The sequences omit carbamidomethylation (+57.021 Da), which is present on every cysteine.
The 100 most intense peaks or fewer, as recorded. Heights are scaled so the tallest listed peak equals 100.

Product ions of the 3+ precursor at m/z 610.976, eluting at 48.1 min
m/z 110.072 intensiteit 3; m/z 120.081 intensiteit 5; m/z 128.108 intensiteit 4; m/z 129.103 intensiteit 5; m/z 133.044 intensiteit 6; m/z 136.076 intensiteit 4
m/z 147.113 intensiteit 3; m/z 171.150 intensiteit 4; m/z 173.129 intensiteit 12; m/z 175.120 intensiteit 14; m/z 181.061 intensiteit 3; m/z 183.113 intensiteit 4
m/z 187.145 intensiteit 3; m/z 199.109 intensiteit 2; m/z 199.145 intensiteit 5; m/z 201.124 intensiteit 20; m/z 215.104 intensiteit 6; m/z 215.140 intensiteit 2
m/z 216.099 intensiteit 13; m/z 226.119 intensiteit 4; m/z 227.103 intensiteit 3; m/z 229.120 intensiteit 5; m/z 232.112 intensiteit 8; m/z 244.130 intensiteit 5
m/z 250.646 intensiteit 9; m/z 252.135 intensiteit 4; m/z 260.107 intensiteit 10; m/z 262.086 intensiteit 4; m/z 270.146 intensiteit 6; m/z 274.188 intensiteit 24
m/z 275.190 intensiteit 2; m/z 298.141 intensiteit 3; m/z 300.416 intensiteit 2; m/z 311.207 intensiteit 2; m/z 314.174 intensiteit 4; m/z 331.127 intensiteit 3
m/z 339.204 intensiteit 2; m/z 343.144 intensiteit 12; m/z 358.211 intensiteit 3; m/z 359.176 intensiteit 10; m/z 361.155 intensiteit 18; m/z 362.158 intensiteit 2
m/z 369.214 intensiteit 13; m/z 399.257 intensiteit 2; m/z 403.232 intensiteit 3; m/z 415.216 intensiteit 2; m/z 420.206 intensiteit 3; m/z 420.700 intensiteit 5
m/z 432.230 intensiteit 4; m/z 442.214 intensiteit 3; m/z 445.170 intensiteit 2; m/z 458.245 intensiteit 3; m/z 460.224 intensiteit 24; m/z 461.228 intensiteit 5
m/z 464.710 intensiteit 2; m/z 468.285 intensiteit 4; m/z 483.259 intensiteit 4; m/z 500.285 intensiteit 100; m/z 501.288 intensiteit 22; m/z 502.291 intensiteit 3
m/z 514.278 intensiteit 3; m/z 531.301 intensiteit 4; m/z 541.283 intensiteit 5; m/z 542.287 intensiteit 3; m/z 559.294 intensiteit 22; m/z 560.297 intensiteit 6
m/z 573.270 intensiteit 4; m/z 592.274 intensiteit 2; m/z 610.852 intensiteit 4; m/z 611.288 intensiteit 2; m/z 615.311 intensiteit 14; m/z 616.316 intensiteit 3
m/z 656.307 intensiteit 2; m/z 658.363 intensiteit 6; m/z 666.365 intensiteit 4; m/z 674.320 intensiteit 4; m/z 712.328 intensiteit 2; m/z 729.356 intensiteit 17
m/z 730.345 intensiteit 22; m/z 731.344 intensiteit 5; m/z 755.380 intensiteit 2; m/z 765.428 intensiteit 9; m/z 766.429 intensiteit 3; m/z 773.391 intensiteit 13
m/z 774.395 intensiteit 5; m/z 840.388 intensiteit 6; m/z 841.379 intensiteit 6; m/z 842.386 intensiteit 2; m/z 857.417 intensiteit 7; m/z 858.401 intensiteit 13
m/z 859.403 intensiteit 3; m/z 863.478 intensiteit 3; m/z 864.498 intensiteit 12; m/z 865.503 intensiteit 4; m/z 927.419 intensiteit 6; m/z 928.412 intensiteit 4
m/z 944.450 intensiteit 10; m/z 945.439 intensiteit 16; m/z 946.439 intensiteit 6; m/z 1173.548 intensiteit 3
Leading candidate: VTCVVVDISQNDPEVR via the M+1 peak [tentative] / VTCVVVDISQ[Deamidated]NDPEVR [doubtful] / VTCVVVDISQN[Deamidated]DPEVR [doubtful]
Observed mass: 1829.906 Da (M+1 peak)
Ion assignments (top candidate): imm. C(cam) = 133.044 | int. VV-CO = 171.150 | a2 = 173.129 | y1 = 175.120 | b2-H2O = 183.113 | int. PE-CO = 199.109 | int. VV = 199.145 | b2 = 201.124 | int. VD = 215.104 | int. SQ = 216.099 | int. PE = 227.103 | int. DI = 229.120 | int. CV-CO = 232.112 | y4^2 = 250.646 | int. CV = 260.107 | int. TC = 262.086 | y2 = 274.188 | y2 iso1 = 275.190 | int. VVD = 314.174 | b3-H2O = 343.144 | int. CVV = 359.176 | b3 = 361.155 | b3 iso1 = 362.158 | y3 = 403.232 | y7-H2O^2 = 420.206 | y7-NH3^2 = 420.700 | a4 = 432.230 | b4-H2O = 442.214 | int. SQND = 445.170 | int. CVVV = 458.245 | b4 = 460.224 | b4 iso1 = 461.228 | y4-NH3 = 483.259 | y4 = 500.285 | y4 iso1 = 501.288 | y4 iso2 = 502.291 | a5 = 531.301 | b5-H2O = 541.283 | b5-H2O iso1 = 542.287 | b5 = 559.294 | b5 iso1 = 560.297 | y5 = 615.311 | y5 iso1 = 616.316 | b6 = 658.363 | y6-NH3 = 712.328 | y6 = 729.356 | b7-H2O = 755.380 | b7 = 773.391 | b7 iso1 = 774.395 | y7-NH3 = 840.388 | y7 = 857.417 | y8-NH3 = 927.419 | y8 = 944.450

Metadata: The sample originates from Homo sapiens. Enzymatic digestion was performed using trypsin. The measurements used Q Exactive as the mass spectrometer and HCD for fragmentation.